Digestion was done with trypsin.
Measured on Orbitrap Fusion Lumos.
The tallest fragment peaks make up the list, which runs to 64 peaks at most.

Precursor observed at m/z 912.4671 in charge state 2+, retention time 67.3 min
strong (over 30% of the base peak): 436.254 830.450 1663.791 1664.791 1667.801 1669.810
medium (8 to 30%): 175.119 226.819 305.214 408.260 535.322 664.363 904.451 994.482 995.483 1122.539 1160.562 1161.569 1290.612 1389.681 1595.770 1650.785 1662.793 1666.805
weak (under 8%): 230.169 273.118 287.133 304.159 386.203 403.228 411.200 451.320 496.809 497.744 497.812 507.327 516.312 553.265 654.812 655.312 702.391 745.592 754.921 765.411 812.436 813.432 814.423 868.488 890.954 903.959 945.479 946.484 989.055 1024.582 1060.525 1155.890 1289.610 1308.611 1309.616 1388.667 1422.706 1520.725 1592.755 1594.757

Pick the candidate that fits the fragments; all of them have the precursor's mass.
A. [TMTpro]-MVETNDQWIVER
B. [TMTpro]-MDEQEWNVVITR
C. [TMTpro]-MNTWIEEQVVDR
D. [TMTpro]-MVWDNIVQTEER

Option A.

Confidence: 99%
Assigned peaks: 175.119 y1 | 304.159 y2 | 403.228 y3 | 516.312 y4 | 702.391 y5 | 830.450 y6 | 945.479 y7 | 1160.562 y9 | 1289.610 y10 | 1388.667 y11 | 436.254 b1 | 535.322 b2 | 664.363 b3 | 765.411 b4 | 994.482 b6 | 1122.539 b7 | 1308.611 b8 | 287.133 y2-NH3 | 386.203 y3-NH3 | 812.436 y6-H2O | 1290.612 b8-H2O | 408.260 a1 | 507.327 a2 | 903.959 prec-NH3^2 | 305.214 intact tag | 946.484 y7 13C | 995.483 b6 13C | 1161.569 y9 13C | 1309.616 b8 13C